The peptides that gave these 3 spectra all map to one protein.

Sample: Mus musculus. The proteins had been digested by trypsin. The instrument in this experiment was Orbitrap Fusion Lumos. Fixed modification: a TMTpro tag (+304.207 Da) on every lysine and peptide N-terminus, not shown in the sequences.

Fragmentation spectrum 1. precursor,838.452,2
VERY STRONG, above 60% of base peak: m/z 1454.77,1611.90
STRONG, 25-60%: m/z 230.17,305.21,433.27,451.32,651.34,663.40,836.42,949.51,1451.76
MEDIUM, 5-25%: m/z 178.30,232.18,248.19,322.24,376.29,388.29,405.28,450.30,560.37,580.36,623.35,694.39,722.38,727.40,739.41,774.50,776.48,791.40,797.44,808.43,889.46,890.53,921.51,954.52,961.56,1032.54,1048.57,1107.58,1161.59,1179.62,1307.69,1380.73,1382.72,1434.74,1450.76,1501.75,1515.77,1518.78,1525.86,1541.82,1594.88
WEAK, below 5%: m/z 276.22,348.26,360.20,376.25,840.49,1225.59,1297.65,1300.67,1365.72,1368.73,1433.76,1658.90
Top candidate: QW[Dioxidation]ANLM[Oxidation]EK
Certainty: strong, 90%
Annotation:
* 305.21 = tag ion
* 405.28 = a1
* 433.27 = b1
* 451.32 = y1
* 580.36 = y2
* 623.35 = a2
* 651.34 = b2
* 663.40 = y3-CH4SO
* 694.39 = a3
* 722.38 = b3
* 727.40 = y3
* 776.48 = y4-CH4SO
* 808.43 = a4
* 836.42 = b4
* 840.49 = y4
* 890.53 = y5-CH4SO
* 921.51 = a5
* 949.51 = b5
* 954.52 = y5
* 961.56 = y6-CH4SO
* 1032.54 = b6-CH4SO
* 1161.59 = b7-CH4SO
* 1179.62 = y7-CH4SO
* 1225.59 = b7

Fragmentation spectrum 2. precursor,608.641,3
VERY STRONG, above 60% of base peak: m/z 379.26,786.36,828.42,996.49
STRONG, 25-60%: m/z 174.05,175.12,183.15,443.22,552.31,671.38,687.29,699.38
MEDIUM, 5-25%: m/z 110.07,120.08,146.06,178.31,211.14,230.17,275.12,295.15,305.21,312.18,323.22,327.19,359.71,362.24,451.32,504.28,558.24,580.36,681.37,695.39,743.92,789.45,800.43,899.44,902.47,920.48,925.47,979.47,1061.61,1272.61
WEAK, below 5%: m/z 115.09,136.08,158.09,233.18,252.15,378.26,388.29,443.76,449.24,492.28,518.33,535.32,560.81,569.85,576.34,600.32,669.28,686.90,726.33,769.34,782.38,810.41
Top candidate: GW[Trp->Kynurenin]FEPIVEDMHR
Certainty: strong, 90%
Annotation:
* 110.07 = H immonium
* 120.08 = F immonium
* 158.09 = y1-NH3
* 175.12 = y1
* 183.15 = PI-CO internal
* 211.14 = PI internal
* 295.15 = y2-NH3
* 305.21 = tag ion
* 312.18 = y2
* 362.24 = b1
* 443.22 = y3
* 552.31 = b2
* 558.24 = y4
* 669.28 = y5-H2O
* 671.38 = a3
* 681.37 = b3-H2O
* 687.29 = y5
* 699.38 = b3
* 786.36 = y6
* 800.43 = a4
* 810.41 = b4-H2O
* 828.42 = b4
* 899.44 = y7
* 925.47 = b5
* 979.47 = y8-NH3
* 996.49 = y8
* 1272.61 = y10

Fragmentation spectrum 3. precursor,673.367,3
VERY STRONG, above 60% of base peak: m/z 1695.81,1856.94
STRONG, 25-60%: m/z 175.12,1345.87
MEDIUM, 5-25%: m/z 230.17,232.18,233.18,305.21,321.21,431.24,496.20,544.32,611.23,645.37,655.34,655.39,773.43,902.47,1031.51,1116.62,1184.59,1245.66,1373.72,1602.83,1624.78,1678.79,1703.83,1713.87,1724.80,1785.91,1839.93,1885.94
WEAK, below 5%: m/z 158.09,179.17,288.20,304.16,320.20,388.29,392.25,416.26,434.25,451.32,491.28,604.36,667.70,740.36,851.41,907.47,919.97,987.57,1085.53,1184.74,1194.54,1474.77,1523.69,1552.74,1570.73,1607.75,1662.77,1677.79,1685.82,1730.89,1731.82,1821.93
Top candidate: SKM[Dioxidation]EEQTQQIR
Certainty: strong, 90%
Annotation:
* 158.09 = y1-NH3
* 175.12 = y1
* 288.20 = y2
* 305.21 = tag ion
* 392.25 = b1
* 416.26 = y3
* 544.32 = y4
* 645.37 = y5
* 773.43 = y6
* 902.47 = y7
* 987.57 = b3
* 1031.51 = y8
* 1116.62 = b4
* 1194.54 = y9
* 1245.66 = b5
* 1373.72 = b6
* 1474.77 = b7
* 1602.83 = b8
* 1730.89 = b9

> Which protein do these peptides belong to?
Apolipoprotein E (Apoe, P08226).

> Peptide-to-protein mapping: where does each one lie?
SKMEEQTQQIR (251-261), GWFEPIVEDMHR (273-284), QWANLMEK (285-292).

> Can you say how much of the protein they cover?
They cover 31 of 311 residues (10%).